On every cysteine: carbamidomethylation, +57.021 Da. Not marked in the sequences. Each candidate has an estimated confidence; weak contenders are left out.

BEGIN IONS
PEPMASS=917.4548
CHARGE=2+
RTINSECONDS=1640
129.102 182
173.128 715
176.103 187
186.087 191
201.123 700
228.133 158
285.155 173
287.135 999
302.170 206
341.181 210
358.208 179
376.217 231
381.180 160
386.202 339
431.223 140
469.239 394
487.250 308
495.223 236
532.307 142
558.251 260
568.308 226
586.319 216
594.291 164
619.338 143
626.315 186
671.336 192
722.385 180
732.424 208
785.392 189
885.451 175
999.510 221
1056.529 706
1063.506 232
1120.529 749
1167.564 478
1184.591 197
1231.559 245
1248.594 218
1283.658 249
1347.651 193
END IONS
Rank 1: TVTGQVQGPEDKVNSM[Oxidation]K
Chance of being right: 0.99
PTMs: oxidation on M16
Precursor error: +0.7 ppm
Neutral mass: 1832.895 Da
Stretches of unproven order: T1-V2, G4-Q5, P9-D11, S15-K17
What each peak is:
- y1-H2O, 129.102
- a2, 173.128
- internal GQ, 186.087
- b2, 201.123
- internal QV, 228.133
- internal GQV, 285.155
- internal TGQ, 287.135
- b3, 302.170
- b4-H2O, 341.181
- y3, 381.180
- internal VTGQ, 386.202
- y4-CH4SO, 431.223
- b5-H2O, 469.239
- b5, 487.250
- y4, 495.223
- b6-H2O, 568.308
- b6, 586.319
- y5, 594.291
- y6, 722.385
- parent-CH4SO^2, 885.451
- y9-CH4SO, 999.510
- y10-CH4SO, 1056.529
- y9, 1063.506
- y10, 1120.529
- y11-CH4SO, 1184.591
- y11-NH3, 1231.559
- y11, 1248.594
- y12-CH4SO, 1283.658
- y12, 1347.651

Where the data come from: Material from Homo sapiens was analysed. Recorded for this sample: clinical group: histologically normal; time: adult; material: frontal cortex; extract: basic reversed-phase peptide fractionation; method: basic reversed-phase fractionation, LTQ Orbitrap Elite; fraction: 09. Dissociation method: HCD.